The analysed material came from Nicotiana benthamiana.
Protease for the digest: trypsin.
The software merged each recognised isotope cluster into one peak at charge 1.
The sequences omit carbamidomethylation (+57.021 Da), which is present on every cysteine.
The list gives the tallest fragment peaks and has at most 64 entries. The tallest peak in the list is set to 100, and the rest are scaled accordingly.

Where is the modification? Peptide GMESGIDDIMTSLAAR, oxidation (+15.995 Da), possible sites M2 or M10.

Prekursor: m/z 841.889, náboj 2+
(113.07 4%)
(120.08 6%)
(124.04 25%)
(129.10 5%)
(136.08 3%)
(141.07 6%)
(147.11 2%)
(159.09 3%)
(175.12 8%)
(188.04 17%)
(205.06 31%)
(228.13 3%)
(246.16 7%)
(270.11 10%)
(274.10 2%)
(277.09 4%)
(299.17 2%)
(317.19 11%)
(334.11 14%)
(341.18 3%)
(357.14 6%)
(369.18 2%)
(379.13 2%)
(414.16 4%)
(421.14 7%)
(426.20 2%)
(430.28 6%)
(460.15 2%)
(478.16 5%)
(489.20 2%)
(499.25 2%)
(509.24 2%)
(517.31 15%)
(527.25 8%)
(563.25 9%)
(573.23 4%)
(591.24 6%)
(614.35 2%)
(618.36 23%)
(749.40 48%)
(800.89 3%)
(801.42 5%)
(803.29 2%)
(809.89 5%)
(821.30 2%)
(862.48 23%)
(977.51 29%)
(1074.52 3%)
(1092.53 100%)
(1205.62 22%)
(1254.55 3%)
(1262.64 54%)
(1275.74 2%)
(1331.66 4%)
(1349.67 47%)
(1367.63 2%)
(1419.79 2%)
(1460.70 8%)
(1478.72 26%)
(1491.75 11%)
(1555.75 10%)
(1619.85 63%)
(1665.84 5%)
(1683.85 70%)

It is M2, and not M10, that fits y7 at 749.40, y10 at 1092.53 and y12 at 1262.64. GM(ox)ESGIDDIMTSLAAR, with M2 as the site.

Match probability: 99%
Fragment annotation: 175.12 is y1 | 246.16 is y2 | 317.19 is y3 | 430.28 is y4 | 517.31 is y5 | 618.36 is y6 | 749.40 is y7 | 862.48 is y8 | 977.51 is y9 | 1092.53 is y10 | 1205.62 is y11 | 1262.64 is y12 | 1349.67 is y13 | 1478.72 is y14 | 205.06 is b2 | 334.11 is b3 | 421.14 is b4 | 478.16 is b5 | 591.24 is b6 | 821.30 is b8 | 1074.52 is y10-H2O | 1331.66 is y13-H2O | 1460.70 is y14-H2O | 141.07 is b2-CH4SO | 270.11 is b3-CH4SO | 357.14 is b4-CH4SO | 414.16 is b5-CH4SO | 460.15 is b5-H2O | 527.25 is b6-CH4SO | 573.23 is b6-H2O | 803.29 is b8-H2O | 563.25 is a6 | 809.89 is precursor-CH4SO^2 | 274.10 is ESG internal | 277.09 is M(ox)E internal